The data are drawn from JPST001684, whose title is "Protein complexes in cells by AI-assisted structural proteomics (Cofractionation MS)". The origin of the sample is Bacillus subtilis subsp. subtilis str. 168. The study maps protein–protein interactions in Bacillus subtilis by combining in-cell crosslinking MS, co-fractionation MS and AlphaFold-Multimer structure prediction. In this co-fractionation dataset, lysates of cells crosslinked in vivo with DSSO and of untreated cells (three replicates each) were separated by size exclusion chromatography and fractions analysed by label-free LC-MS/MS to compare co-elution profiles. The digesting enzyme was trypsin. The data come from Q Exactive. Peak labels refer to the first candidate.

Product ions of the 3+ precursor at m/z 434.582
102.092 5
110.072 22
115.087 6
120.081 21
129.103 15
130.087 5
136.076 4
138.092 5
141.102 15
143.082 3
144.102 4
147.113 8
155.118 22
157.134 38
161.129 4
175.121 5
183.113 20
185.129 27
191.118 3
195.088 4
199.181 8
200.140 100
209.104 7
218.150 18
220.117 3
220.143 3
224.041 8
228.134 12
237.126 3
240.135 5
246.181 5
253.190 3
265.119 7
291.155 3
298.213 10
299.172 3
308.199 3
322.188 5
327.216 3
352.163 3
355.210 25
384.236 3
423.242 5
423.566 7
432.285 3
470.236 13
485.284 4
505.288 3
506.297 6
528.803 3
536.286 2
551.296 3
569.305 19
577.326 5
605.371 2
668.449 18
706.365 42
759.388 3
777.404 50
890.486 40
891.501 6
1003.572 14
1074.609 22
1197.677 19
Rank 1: not identified